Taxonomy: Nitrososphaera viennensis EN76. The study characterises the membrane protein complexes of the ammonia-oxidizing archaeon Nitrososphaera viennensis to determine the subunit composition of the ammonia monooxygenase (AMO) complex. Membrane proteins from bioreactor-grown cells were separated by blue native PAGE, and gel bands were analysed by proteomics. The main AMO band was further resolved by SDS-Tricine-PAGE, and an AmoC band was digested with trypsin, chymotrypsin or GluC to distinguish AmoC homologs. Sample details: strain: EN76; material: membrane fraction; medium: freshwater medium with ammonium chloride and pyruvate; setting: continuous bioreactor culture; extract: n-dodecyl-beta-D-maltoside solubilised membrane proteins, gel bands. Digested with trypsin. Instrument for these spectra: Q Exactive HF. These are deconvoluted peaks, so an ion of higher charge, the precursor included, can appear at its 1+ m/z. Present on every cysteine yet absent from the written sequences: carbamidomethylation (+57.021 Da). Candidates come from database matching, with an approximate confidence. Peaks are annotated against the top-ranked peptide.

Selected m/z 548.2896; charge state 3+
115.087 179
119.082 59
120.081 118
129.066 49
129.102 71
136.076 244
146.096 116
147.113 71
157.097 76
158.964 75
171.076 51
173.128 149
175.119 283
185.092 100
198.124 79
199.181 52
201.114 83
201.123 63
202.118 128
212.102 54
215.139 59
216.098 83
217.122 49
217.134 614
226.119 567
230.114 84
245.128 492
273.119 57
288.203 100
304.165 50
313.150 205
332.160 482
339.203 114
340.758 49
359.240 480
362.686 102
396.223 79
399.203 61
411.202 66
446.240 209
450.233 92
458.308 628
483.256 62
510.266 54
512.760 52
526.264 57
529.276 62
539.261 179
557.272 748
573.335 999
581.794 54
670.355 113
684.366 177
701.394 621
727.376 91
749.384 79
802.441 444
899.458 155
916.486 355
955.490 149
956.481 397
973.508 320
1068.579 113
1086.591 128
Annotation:
ion	m/z
y1 +R	175.119
y2 +L	288.203
y3 +A	359.240
y4 +V	458.308
y5 +D	573.335
y6 +Q	701.394
y7 +T	802.441
y8 +N	916.486
y9 +G	973.508
y10 +L	1086.591
b2 +[+26.0157]-FA	245.128
b3 +S	332.160
b5 +PQ	557.272
b6 +L	670.355
b7 +G	727.376
y6-NH3	684.366
y8-NH3	899.458
y8-NH3²⁺	450.233
y9-H2O	955.490
y9-NH3	956.481
y10-H2O	1068.579
b4-H2O	411.202
b5-H2O	539.261
a1	146.096
a2	217.134
a3	304.165
a5	529.276
internal SP-CO	157.097
internal SP	185.092
internal PQ-CO	198.124
internal TQ-CO	202.118
internal TQ-H2O	212.102
internal NT	216.098
internal PQ	226.119
internal TQ	230.114
internal GNT	273.119
internal SPQ	313.150
internal PQL	339.203
internal PQLG	396.223
internal PQLGN	510.266
imm(F)	120.081
Ranked matches:
1. [+26.0157]-FASPQLGNTQDVALR [85%]
Calculated mass: 1641.8475 Da; Matched intensity: 84%; Cleavages seen: 12 of 14; Protein: ABC uptake transporter, substrate-binding protein (NVIE_024150, A0A060HND3); Species: Nitrososphaera viennensis; Neutral mass: 1641.847 Da; Residues the ladder does not order: F1-A2, P4-Q5